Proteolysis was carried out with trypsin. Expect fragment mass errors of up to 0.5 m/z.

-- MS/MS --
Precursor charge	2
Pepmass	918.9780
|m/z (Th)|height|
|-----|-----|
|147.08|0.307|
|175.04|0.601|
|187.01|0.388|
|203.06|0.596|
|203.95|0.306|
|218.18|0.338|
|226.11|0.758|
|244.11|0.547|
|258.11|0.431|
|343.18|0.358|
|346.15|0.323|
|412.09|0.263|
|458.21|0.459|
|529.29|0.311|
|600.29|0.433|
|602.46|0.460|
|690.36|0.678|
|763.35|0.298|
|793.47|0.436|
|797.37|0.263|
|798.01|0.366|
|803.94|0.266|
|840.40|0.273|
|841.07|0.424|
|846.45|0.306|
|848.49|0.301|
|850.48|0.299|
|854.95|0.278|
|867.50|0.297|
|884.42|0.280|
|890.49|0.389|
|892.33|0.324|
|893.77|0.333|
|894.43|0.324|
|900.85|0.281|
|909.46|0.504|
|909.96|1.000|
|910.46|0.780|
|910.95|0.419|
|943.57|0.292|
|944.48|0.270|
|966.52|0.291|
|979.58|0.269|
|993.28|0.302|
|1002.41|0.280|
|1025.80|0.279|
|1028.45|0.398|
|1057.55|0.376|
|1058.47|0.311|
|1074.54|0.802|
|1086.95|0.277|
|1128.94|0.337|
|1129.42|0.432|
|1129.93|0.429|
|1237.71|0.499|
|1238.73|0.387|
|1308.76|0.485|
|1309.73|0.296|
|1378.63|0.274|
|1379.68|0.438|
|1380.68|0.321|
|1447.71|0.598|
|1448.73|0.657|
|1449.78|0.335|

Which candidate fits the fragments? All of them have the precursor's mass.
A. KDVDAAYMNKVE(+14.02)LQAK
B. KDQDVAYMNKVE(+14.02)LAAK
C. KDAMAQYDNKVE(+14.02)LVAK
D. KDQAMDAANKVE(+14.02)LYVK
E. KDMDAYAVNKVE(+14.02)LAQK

KDVDAAYMNKVE(+14.02)LQAK, candidate A.

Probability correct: 0.90
Matched peaks: p-18(2+) (909.96) | y9 (1074.54) | b2-18 (226.11) | b2 (244.11) | y10 (1237.71) | y11 (1308.76) | y5 (602.46) | b4 (458.21) | y12 (1379.68) | b6 (600.29) | y10 isotope (1238.73) | b3 (343.18) | y2 (218.18) | b8 (894.43) | y3 (346.15) | y12 isotope (1380.68) | b5 (529.29) | y1 (147.08) | b7 (763.35) | y11 isotope (1309.73) | y8 (943.57) | y15(2+) (854.95) | b12 (1378.63) | y14(2+) (797.37)